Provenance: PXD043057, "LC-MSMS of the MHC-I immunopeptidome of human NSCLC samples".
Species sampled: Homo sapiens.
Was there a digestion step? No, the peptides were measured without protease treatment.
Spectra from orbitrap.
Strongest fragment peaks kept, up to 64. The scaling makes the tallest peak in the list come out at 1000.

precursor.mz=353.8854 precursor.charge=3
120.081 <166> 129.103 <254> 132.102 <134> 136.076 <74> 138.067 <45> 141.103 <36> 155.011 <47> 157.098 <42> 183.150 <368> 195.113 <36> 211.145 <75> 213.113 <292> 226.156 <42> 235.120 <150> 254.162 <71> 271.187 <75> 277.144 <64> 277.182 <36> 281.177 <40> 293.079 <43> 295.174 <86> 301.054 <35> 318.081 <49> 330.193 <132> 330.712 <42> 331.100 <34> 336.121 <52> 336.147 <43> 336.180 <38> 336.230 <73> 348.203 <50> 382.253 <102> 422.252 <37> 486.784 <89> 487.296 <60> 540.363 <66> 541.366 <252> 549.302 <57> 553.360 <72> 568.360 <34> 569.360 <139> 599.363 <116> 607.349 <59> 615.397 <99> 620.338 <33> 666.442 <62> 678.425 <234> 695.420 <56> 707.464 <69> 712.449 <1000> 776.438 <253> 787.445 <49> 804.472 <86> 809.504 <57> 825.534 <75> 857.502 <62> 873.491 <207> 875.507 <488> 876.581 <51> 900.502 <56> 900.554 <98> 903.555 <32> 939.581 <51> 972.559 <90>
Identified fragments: 132.102 -> y1+, 487.296 -> y4+, 615.397 -> y5+, 712.449 -> y6+, 825.534 -> y7+, 235.120 -> b2+, 348.203 -> b3+, 695.420 -> y6-NH3+, 330.193 -> b3-H2O+
Possible peptides: {"HPLPKRQAL": "very strong, 99%"}
Chemical formula: C48H82N16O11 | Calculated mass: 1058.6349 Da | Precursor error: -0.5 ppm | Share of listed intensity explained: 25% | From protein: Muscleblind-like protein 2 (MBNL2, Q5VZF2) | Location: 276-284 | Organism: Homo sapiens | Observed mass: 1058.634 Da